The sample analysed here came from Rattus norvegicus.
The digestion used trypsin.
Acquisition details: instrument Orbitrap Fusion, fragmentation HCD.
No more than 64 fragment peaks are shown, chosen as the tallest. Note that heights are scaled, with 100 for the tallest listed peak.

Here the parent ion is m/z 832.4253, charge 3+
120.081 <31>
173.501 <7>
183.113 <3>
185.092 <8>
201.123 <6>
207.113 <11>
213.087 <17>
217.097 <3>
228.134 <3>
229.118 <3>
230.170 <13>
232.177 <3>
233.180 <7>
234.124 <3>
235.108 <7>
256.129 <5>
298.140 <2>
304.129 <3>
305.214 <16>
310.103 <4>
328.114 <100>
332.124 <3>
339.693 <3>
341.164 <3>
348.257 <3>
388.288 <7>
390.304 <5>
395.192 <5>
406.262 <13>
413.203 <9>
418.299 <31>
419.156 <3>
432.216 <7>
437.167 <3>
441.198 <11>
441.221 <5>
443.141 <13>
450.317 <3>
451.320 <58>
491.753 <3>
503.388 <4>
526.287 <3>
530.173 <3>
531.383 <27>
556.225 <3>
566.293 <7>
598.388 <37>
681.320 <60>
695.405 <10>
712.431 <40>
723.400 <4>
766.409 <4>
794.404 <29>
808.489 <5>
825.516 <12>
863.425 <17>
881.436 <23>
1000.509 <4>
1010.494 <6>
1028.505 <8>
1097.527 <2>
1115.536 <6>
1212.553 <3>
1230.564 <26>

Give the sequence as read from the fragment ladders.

Precursor: m/z 832.4253; charge: 3+; neutral mass: 2494.254 Da.

For the y series, read from the C-terminus and start from water plus a proton (19.018):
y1 451.320: +432.302 = K(+304.21)
y2 598.388: +147.068 = F
y3 712.431: +114.043 = N
y4 825.516: +113.085 = L/I
Step from the final y ion to the whole peptide (MH+): 1669.75 = a stretch that the mass alone does not identify

We read the b series from the N-terminus, starting from a proton (1.007):
b1 406.262: +405.255 = T with the terminal +304.21
b2 566.293: +160.031 = C(+57.02)
b3 681.320: +115.027 = D
b4 794.404: +113.084 = L/I
b5 881.436: +87.032 = S
b6 1028.505: +147.069 = F
b7 1115.536: +87.031 = S
b8 1230.564: +115.028 = D

Across the two ladders, b 1230.564 to the complement of y 825.516: 440.19 = a stretch that the mass alone does not identify

That gives (tmtpro)-TC(cam)DLSFSD<440.19>LNFK(tmtpro); these steps do not settle the rest. Mass does not tell L from I, so L stands for either.

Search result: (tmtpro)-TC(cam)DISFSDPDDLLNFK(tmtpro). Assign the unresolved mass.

Gap 440.19 -> PDDL (440.191)
The whole peptide comes to 2494.255 Da, against 2494.254 measured.

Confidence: 0.99
Labelled peaks: {"Imm-F": 120.081, "internal IS-18": 183.113, "internal DP-28": 185.092, "internal IS": 201.123, "internal SF-28": 207.113, "internal DP": 213.087, "internal SF-18": 217.097, "internal LN": 228.134, "internal DI": 229.118, "internal SF": 235.108, "tag ion": 305.214, "internal DPD": 328.114, "b(1)": 406.262, "internal SFSD": 437.167, "internal PDDL": 441.198, "internal DPDD": 443.141, "y(1)": 451.320, "b(2)": 566.293, "y(2)": 598.388, "b(3)": 681.320, "y(3)-17": 695.405, "y(3)": 712.431, "a(4)": 766.409, "b(4)": 794.404, "y(4)-17": 808.489, "y(4)": 825.516, "b(5)-18": 863.425, "b(5)": 881.436, "a(6)": 1000.509, "b(6)-18": 1010.494, "b(6)": 1028.505, "b(7)-18": 1097.527, "b(7)": 1115.536, "b(8)-18": 1212.553, "b(8)": 1230.564}